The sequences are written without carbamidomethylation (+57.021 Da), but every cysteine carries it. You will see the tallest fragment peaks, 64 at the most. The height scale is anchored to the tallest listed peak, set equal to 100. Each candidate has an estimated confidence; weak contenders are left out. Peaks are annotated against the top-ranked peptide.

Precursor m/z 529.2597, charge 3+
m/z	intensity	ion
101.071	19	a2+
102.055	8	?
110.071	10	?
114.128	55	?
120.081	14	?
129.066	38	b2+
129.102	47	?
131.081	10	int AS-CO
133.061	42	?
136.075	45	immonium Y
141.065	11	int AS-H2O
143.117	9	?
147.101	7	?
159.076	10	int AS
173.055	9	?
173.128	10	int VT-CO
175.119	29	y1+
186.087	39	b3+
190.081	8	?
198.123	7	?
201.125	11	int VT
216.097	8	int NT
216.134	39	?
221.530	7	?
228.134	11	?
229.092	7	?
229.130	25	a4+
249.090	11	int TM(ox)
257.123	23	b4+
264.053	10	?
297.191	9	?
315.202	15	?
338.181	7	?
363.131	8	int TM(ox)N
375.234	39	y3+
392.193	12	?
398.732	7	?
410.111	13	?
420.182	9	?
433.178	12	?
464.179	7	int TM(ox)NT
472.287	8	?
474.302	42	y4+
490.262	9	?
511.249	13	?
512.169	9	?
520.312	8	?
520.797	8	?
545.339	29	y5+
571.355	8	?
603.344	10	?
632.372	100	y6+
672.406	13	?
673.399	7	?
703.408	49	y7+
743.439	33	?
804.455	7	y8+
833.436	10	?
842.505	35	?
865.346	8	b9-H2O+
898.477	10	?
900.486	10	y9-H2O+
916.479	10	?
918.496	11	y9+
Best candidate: AGGAYTM(ox)NTASAVTVR
Est. probability: 99%
Intensity explained: 52%; Bonds covered: 11 of 15; Observed mass: 1584.757 Da

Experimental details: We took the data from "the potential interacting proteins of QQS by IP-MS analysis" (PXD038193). Sample: Arabidopsis thaliana. Protein digestion was performed with trypsin. MS instrument: LTQ | fragmentation: HCD.